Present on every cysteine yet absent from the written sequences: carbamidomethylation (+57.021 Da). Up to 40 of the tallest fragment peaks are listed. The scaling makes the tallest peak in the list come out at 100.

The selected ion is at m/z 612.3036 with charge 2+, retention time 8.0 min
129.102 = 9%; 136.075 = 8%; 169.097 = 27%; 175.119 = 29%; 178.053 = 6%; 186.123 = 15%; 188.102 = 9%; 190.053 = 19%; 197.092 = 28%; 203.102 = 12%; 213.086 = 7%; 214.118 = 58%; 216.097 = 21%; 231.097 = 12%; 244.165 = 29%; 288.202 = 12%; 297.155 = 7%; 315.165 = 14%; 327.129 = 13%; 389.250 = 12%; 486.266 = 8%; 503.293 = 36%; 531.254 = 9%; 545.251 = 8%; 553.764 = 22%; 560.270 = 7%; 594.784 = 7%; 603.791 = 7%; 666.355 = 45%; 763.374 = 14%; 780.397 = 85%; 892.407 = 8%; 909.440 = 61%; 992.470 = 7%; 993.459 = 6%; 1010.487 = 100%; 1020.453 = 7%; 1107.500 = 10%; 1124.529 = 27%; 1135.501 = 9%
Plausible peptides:
* VNTENYNTLR, 0.99
Modified residues: none
Monoisotopic mass: 1222.5942 Da
Mass error: -1.3 ppm
Matched intensity: 82%
Backbone bonds with an ion: 9 of 9
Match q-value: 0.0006
Protein: Transmembrane protein (DDB_G0275039, Q86I62)
Residues: 641-650
Protein's organism: Dictyostelium discoideum
Observed mass: 1222.593 Da
Annotated peaks: Imm-Y (136.075) | y1 (175.119) | a2 (186.123) | internal NT-CO (188.102) | b2-NH3 (197.092) | internal TE-CO (203.102) | internal TE-H2O (213.086) | b2 (214.118) | internal NT (216.097) | internal TE (231.097) | y2 (288.202) | b3-H2O (297.155) | b3 (315.165) | y3 (389.250) | y4-NH3 (486.266) | y4 (503.293) | y9-H2O++ (553.764) | prec-NH3++ (603.791) | y5 (666.355) | y6-NH3 (763.374) | y6 (780.397) | y7-NH3 (892.407) | y7 (909.440) | y8-H2O (992.470) | y8-NH3 (993.459) | y8 (1010.487) | y9-NH3 (1107.500) | y9 (1124.529)

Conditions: Species listed for the study: Dictyostelium discoideum and Salmonella enterica subsp. enterica serovar Typhimurium str. 14028S. Sample conditions: fraction: gel slice 1. Proteolysis was carried out with trypsin. Spectra were recorded on Q Exactive using HCD fragmentation.